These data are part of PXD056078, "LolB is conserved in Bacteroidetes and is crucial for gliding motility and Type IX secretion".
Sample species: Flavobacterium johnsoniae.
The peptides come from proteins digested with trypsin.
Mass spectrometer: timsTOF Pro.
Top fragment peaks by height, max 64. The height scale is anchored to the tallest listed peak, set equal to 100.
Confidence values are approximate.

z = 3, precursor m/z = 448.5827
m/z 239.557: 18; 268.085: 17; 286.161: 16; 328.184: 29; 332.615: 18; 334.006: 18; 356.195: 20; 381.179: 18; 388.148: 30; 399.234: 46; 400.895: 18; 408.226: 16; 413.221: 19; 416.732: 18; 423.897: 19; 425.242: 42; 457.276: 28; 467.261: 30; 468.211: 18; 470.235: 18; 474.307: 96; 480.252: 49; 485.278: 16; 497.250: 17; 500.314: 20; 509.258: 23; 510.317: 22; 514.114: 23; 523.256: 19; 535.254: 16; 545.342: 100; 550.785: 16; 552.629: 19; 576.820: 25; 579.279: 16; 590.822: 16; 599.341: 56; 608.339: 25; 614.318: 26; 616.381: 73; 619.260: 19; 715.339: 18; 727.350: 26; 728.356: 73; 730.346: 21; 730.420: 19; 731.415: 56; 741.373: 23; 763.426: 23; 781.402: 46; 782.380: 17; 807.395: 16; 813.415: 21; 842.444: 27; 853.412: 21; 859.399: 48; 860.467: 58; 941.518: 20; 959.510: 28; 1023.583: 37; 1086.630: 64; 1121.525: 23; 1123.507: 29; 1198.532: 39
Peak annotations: y4 at 474.31 | y5 +A at 545.34 | y6 +A at 616.38 | y7 +N at 730.42 | y10 +KVE at 1086.63 | y11²⁺ +E at 608.34 | b5 at 485.28 | b6 +E at 614.32 | b7 +N at 728.36 | y4-NH3 at 457.28 | y8-NH3 at 842.44 | y9-NH3 at 941.52 | b5-H2O at 467.26 | b8-NH3 at 782.38 | b9-NH3 at 853.41 | int AAK(cam)A at 399.23
Likeliest peptide: GAEKVENAAK(cam)AAK
Confidence: tentative
Could also be: GAEKVENAAKAAK(cam) - doubtful
The fragments leave the site open.